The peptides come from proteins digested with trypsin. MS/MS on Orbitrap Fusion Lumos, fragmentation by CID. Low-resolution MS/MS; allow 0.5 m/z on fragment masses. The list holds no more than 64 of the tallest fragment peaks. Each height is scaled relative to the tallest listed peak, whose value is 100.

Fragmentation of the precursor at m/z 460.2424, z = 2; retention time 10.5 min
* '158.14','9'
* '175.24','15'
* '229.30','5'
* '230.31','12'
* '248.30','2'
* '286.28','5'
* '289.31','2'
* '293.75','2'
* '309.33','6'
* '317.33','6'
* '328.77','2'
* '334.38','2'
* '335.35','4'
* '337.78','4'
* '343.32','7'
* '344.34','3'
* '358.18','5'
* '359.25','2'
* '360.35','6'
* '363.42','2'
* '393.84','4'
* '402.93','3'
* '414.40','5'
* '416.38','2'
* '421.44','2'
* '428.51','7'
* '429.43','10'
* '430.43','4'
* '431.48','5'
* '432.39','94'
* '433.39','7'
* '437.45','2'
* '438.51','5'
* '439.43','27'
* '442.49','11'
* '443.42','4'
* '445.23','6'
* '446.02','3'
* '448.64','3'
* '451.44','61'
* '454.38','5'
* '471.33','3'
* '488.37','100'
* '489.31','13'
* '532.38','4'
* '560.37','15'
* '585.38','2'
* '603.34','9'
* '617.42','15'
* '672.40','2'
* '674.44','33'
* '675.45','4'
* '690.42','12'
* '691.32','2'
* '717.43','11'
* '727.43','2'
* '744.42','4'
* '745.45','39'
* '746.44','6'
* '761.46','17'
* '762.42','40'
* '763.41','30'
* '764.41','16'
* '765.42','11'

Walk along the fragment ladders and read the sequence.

With m/z 460.2424 and charge 2+, the precursor has a neutral mass of 918.470 Da.

y fragments, read from the C-terminus, starting with one water and one proton (19.018):
y1 175.24: +156.22 = R
y ion 360.35: +185.11 = a gap that may be A + N, or G + Q (this step gives no order)
y ion 488.37: +128.02 = a gap that may be Q, or A + G (this step gives no order)
y ion 603.34: +114.97 = D
Remainder from the last y ion to MH+: 316.14 = S with the terminal +229.16

We read the b series from the N-terminus, starting from a proton (1.007):
b1 317.33: +316.32 = S with the terminal +229.16
b2 432.39: +115.06 = D
b3 489.31: +56.92 = G
b4 560.37: +71.06 = A
b5 617.42: +57.05 = G
b6 674.44: +57.02 = G
b7 745.45: +71.01 = A
Spacing between the final b ion and MH+ minus water: 156.02 = R

With a calculated mass of 918.472 Da, (+229.16)-SDGAGGAR is the matched peptide.

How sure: near certain
Fragment assignments: 175.24 [y1], 360.35 [y4], 488.37 [y6], 603.34 [y7], 317.33 [b1], 432.39 [b2], 489.31 [b3], 560.37 [b4], 617.42 [b5], 674.44 [b6], 745.45 [b7], 158.14 [y1-NH3], 229.30 [y2-NH3], 286.28 [y3-NH3], 343.32 [y4-NH3], 585.38 [y7-H2O], 727.43 [b7-H2O], 289.31 [a1], 532.38 [a4], 717.43 [a7], 451.44 [precursor-H2O++], 433.39 [b2 isotope], 675.45 [b6 isotope], 746.44 [b7 isotope]